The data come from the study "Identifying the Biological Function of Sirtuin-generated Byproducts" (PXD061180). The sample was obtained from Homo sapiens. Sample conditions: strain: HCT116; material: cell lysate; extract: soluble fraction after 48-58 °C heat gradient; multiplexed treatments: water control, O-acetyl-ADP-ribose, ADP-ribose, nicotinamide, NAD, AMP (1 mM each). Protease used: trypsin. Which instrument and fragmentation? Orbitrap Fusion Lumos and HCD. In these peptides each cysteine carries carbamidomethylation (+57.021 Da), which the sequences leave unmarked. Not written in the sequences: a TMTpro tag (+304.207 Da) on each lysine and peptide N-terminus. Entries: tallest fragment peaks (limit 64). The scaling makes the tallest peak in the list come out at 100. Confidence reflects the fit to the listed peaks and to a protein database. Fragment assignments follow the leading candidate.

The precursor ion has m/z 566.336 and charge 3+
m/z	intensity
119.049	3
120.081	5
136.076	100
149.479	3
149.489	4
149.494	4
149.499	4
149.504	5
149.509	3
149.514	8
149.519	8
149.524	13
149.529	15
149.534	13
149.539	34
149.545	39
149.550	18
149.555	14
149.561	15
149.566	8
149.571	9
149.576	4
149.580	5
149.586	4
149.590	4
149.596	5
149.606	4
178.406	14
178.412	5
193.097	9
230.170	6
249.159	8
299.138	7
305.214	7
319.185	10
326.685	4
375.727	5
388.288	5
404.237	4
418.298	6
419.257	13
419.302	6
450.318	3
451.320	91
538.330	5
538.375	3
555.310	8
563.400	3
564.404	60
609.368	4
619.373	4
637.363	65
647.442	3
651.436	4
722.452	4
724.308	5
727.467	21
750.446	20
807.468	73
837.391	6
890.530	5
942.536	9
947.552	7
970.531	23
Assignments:
451.320  y1
564.404  y2
727.467  y3
890.530  y4
947.552  y5
419.257  b1
637.363  b3
750.446  b4
807.468  b5
970.531  b6
538.330  a2
609.368  a3
722.452  a4
942.536  a6
120.081  immonium F
136.076  immonium Y
305.214  tag ion
Peptide call: NFAIGYYLK, very high, 99%
Modifications: only the fixed ones; Molecular formula: C70[13C]14H127N13[15N]4O19; Share of listed intensity explained: 58%; Cleavages seen: 7 of 8; Organism: Homo sapiens